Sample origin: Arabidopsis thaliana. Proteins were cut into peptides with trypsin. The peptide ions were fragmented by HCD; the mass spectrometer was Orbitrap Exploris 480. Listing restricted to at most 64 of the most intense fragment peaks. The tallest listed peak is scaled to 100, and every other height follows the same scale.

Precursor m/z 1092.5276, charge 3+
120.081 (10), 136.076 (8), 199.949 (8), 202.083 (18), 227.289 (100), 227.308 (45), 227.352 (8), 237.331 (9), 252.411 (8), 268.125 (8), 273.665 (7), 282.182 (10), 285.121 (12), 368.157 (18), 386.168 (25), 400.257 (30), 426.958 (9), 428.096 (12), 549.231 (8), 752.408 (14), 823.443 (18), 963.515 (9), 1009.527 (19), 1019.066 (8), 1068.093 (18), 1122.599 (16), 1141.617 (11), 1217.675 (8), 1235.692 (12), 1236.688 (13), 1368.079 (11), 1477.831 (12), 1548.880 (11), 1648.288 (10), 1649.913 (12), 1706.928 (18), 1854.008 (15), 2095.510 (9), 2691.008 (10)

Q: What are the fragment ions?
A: imm. F 120.081; imm. Y 136.076; b2 202.083; PLA internal 282.182; b3-18 285.121; b4-18 386.168; y4 400.257; C[Methylthio]YD internal 428.096; b5-18 549.231; y7 752.408; y8 823.443; y9 1009.527; y20(2+) 1068.093; y10 1122.599; y21(2+) 1141.617; y11-18 1217.675; y11 1235.692; y11 isotope 1236.688; y13 1477.831; y14 1548.880; y15 1649.913; y16 1706.928; y17 1854.008

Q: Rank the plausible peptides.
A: SNTTYC[Methylthio]YDFPLAFGTALELLWASQHPGVK
Assignment confidence: high